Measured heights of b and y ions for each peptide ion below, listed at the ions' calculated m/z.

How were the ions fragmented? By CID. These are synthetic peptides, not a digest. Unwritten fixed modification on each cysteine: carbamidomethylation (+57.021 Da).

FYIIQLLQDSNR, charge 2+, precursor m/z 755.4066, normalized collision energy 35
289.16  55 "y2+"
311.14  118 "b2+"
366.69  4 "y6++"
376.19  94 "y3+"
423.23  23 "y7++"
424.22  168 "b3+"
487.26  13 "y8++"
491.22  509 "y4+"
537.31  160 "b4+"
600.34  38 "y10++"
619.28  999 "y5+"
665.37  171 "b5+"
732.36  483 "y6+"
778.45  274 "b6+"
845.45  310 "y7+"
891.53  360 "b7+"
973.51  363 "y8+"
1019.59  349 "b8+"
1086.59  231 "y9+"
1134.62  45 "b9+"
1199.67  84 "y10+"
1221.65  78 "b10+"
1335.69  52 "b11+"
1362.74  19 "y11+"

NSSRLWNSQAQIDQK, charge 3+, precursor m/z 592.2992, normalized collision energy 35
195.60  5 "y3++"
202.08  75 "b2+"
223.11  7 "b4++"
252.14  15 "y4++"
275.17  195 "y2+"
279.65  4 "b5++"
289.11  10 "b3+"
316.17  35 "y5++"
351.69  50 "y6++"
372.69  64 "b6++"
390.20  400 "y3+"
415.72  72 "y7++"
429.71  189 "b7++"
445.22  63 "b4+"
459.24  204 "y8++"
473.23  170 "b8++"
503.28  357 "y4+"
516.26  183 "y9++"
537.26  346 "b9++"
558.30  175 "b5+"
572.78  281 "b10++"
609.30  87 "y10++"
631.34  450 "y5+"
636.81  308 "b11++"
665.84  42 "y11++"
693.35  384 "b12++"
702.38  999 "y6+"
743.89  68 "y12++"
744.38  320 "b6+"
750.86  306 "b13++"
787.41  804 "y13++"
814.89  164 "b14++"
830.44  283 "y7+"
830.92  283 "y14++"
858.42  194 "b7+"
917.47  190 "y8+"
945.45  58 "b8+"
1031.51  62 "y9+"
1073.51  36 "b9+"
1144.55  27 "b10+"
1272.61  3 "b11+"
1385.69  1 "b12+"

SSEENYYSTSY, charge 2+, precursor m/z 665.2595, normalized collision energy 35
269.11  207 "y2+"
304.11  11 "b3+"
370.16  70 "y3+"
433.16  50 "b4+"
457.19  538 "y4+"
547.20  186 "b5+"
620.26  999 "y5+"
710.26  709 "b6+"
783.32  270 "y6+"
873.33  603 "b7+"
897.36  81 "y7+"
960.36  73 "b8+"
1026.41  29 "y8+"
1061.41  94 "b9+"
1148.44  170 "b10+"
1155.45  2 "y9+"

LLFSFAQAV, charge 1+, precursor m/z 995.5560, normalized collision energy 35
317.18  11 "y3+"
374.24  18 "b3+"
388.22  2 "y4+"
461.28  19 "b4+"
535.29  42 "y5+"
608.34  89 "b5+"
622.32  66 "y6+"
679.38  240 "b6+"
769.39  122 "y7+"
807.44  494 "b7+"
878.48  999 "b8+"

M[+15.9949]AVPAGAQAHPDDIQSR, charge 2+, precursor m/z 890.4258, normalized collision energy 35
262.15  3 "y2+"
318.15  63 "b3+"
390.21  20 "y3+"
415.20  5 "b4+"
484.23  8 "y8++"
486.24  13 "b5+"
503.29  139 "y4+"
524.26  1 "b11++"
543.26  10 "b6+"
581.77  7 "b12++"
583.78  9 "y10++"
614.30  32 "b7+"
618.32  117 "y5+"
619.30  34 "y11++"
639.28  4 "b13++"
647.81  38 "y12++"
683.33  12 "y13++"
731.86  999 "y14++"
733.35  241 "y6+"
742.36  33 "b8+"
759.85  15 "b15++"
781.39  115 "y15++"
803.37  11 "b16++"
813.39  58 "b9+"
816.91  17 "y16++"
830.40  498 "y7+"
950.45  283 "b10+"
967.46  202 "y8+"
1038.50  98 "y9+"
1047.50  6 "b11+"
1162.53  52 "b12+"
1166.55  50 "y10+"
1237.59  26 "y11+"
1277.56  99 "b13+"
1294.61  69 "y12+"
1365.65  20 "y13+"
1390.64  15 "b14+"
1462.70  424 "y14+"
1518.70  11 "b15+"
1561.77  4 "y15+"
1605.73  11 "b16+"
1632.81  1 "y16+"

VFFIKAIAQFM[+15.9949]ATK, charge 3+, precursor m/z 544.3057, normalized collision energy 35
247.14  114 "b2+"
248.16  18 "y2+"
307.15  1 "y5++"
318.20  2 "b5++"
319.20  6 "y3+"
371.18  31 "y6++"
394.21  19 "b3+"
406.70  12 "y7++"
410.26  10 "b7++"
445.78  32 "b8++"
463.24  17 "y8++"
466.23  22 "y4+"
507.30  15 "b4+"
562.81  32 "y10++"
583.34  6 "b10++"
613.30  27 "y5+"
619.35  78 "y11++"
635.39  3 "b5+"
656.86  7 "b11++"
692.89  999 "y12++"
706.43  12 "b6+"
741.36  21 "y6+"
742.90  15 "b13++"
766.42  82 "y13++"
812.40  14 "y7+"
819.51  11 "b7+"
890.55  9 "b8+"
925.48  2 "y8+"
996.52  1 "y9+"
1018.61  5 "b9+"
1124.61  1 "y10+"
1165.68  1 "b10+"

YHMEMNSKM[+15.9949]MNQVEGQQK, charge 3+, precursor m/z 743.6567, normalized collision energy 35
216.59  1 "b3++"
275.17  11 "y2+"
281.11  3 "b4++"
295.15  2 "y5++"
301.13  295 "b2+"
403.23  4 "y3+"
432.17  79 "b3+"
447.17  2 "b7++"
460.25  109 "y4+"
465.74  7 "y8++"
511.22  8 "b8++"
531.26  8 "y9++"
561.21  32 "b4+"
584.73  29 "b9++"
589.29  137 "y5+"
650.25  40 "b10++"
688.36  130 "y6+"
692.25  29 "b5+"
707.27  47 "b11++"
712.34  48 "y12++"
769.36  31 "y13++"
771.30  53 "b12++"
806.30  24 "b6+"
816.42  51 "y7+"
820.84  74 "b13++"
834.88  87 "y14++"
885.36  68 "b14++"
893.33  15 "b7+"
899.40  159 "y15++"
913.87  22 "b15++"
930.46  85 "y8+"
964.92  999 "y16++"
977.90  37 "b16++"
1021.42  19 "b8+"
1033.45  29 "y17++"
1041.93  44 "b17++"
1061.50  51 "y9+"
1168.46  6 "b9+"
1208.54  13 "y10+"
1299.50  5 "b10+"
1336.63  1 "y11+"
1413.54  3 "b11+"
1423.67  1 "y12+"
1537.71  1 "y13+"

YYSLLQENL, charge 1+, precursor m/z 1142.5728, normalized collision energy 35
327.13  10 "b2+"
375.19  23 "y3+"
414.17  43 "b3+"
503.25  382 "y4+"
527.25  48 "b4+"
616.33  340 "y5+"
640.33  274 "b5+"
729.41  164 "y6+"
768.39  515 "b6+"
816.45  351 "y7+"
897.44  999 "b7+"
979.51  121 "y8+"
1011.48  790 "b8+"

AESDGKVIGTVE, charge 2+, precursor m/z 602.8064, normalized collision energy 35
201.09  145 "b2+"
247.13  289 "y2+"
288.12  45 "b3+"
344.17  3 "b7++"
348.18  28 "y3+"
373.23  4 "y7++"
400.71  2 "b8++"
403.15  66 "b4+"
405.20  536 "y4+"
429.22  7 "b9++"
459.25  4 "y9++"
460.17  24 "b5+"
479.75  110 "b10++"
502.77  297 "y10++"
518.28  328 "y5+"
529.28  489 "b11++"
567.29  23 "y11++"
588.26  113 "b6+"
617.35  59 "y6+"
687.33  382 "b7+"
745.45  34 "y7+"
800.41  999 "b8+"
802.47  169 "y8+"
857.44  124 "b9+"
917.49  98 "y9+"
958.48  447 "b10+"
1004.53  525 "y10+"
1057.55  290 "b11+"
1133.57  1 "y11+"

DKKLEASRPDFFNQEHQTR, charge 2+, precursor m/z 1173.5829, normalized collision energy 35
372.22  3 "b3+"
404.23  7 "y3+"
485.31  2 "b4+"
513.29  1 "b9++"
541.28  119 "y4+"
603.79  2 "y9++"
614.35  10 "b5+"
644.34  1 "b11++"
661.30  1 "y10++"
670.33  14 "y5+"
685.39  11 "b6+"
709.83  4 "y11++"
772.42  12 "b7+"
787.88  2 "y12++"
798.39  31 "y6+"
831.39  10 "y13++"
838.92  3 "b14++"
866.91  152 "y14++"
903.44  6 "b15++"
912.43  24 "y7+"
928.52  83 "b8+"
931.43  28 "y15++"
971.97  21 "b16++"
987.97  25 "y16++"
1025.57  126 "b9+"
1036.00  19 "b17++"
1052.02  49 "y17++"
1059.50  34 "y8+"
1086.53  83 "b18++"
1116.07  999 "y18++"
1140.60  564 "b10+"
1206.57  693 "y9+"
1287.67  20 "b11+"
1321.59  14 "y10+"
1418.64  140 "y11+"
1434.74  16 "b12+"
1548.78  22 "b13+"
1574.75  4 "y12+"
1661.78  3 "y13+"
1676.84  11 "b14+"
1732.82  10 "y14+"
1805.88  92 "b15+"
1861.86  2 "y15+"
1942.94  9 "b16+"
1974.94  1 "y16+"

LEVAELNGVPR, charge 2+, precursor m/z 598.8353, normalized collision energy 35
175.12  26 "y1+"
243.13  250 "b2+"
272.17  999 "y2+"
328.20  7 "y6++"
342.20  135 "b3+"
371.24  96 "y3+"
392.72  7 "y7++"
413.24  92 "b4+"
428.24  253 "y8++"
428.26  253 "y4+"
477.77  335 "y9++"
542.28  547 "b5+"
542.29  547 "y10++"
542.30  547 "y5+"
655.37  538 "b6+"
655.39  538 "y6+"
769.41  117 "b7+"
784.43  332 "y7+"
826.43  77 "b8+"
855.47  433 "y8+"
925.50  865 "b9+"
954.54  415 "y9+"
1022.55  19 "b10+"
1083.58  9 "y10+"

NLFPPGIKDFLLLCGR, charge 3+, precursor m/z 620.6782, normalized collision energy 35
175.12  1 "y1+"
228.13  61 "b2+"
232.14  6 "y2+"
253.13  5 "y4++"
309.67  13 "y5++"
366.22  5 "y6++"
375.20  217 "b3+"
392.17  53 "y3+"
439.75  1 "y7++"
472.26  4 "b4+"
505.26  77 "y4+"
561.31  3 "y9++"
565.31  18 "b10++"
569.31  2 "b5+"
618.34  2 "y5+"
646.36  4 "y11++"
678.39  64 "b12++"
694.89  23 "y12++"
731.42  19 "y6+"
734.93  63 "b13++"
739.41  5 "b7+"
743.42  999 "y13++"
814.95  7 "b14++"
816.95  841 "y14++"
843.46  3 "b15++"
867.51  1 "b8+"
982.54  7 "b9+"
993.52  2 "y8+"
1129.60  4 "b10+"
1242.69  10 "b11+"
1355.77  1 "b12+"
1388.77  1 "y12+"

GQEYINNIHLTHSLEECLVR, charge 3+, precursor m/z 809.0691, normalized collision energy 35
274.15  4 "y4++"
274.19  4 "y2+"
315.13  46 "b3+"
387.27  8 "y3+"
403.20  6 "y6++"
478.19  39 "b4+"
503.26  9 "y8++"
535.26  8 "b9++"
547.30  57 "y4+"
571.78  51 "y9++"
591.28  42 "b5+"
622.31  63 "y10++"
642.32  15 "b11++"
676.34  90 "y5+"
678.85  86 "y11++"
705.32  23 "b6+"
710.85  65 "b12++"
747.38  549 "y12++"
754.37  61 "b13++"
803.92  1 "y13++"
805.39  2 "y6+"
819.36  4 "b7+"
860.94  77 "y14++"
875.43  61 "b15++"
917.97  830 "y15++"
918.47  830 "y7+"
932.45  30 "b8+"
939.95  22 "b16++"
974.51  721 "y16++"
1005.50  120 "y8+"
1019.97  17 "b17++"
1056.04  897 "y17++"
1069.51  50 "b9+"
1076.51  26 "b18++"
1120.56  999 "y18++"
1126.04  40 "b19++"
1142.56  43 "y9+"
1182.59  33 "b10+"
1184.59  9 "y19++"
1243.61  45 "y10+"
1283.64  22 "b11+"
1356.69  22 "y11+"
1420.70  3 "b12+"
1493.75  12 "y12+"
1507.73  1 "b13+"
1620.81  2 "b14+"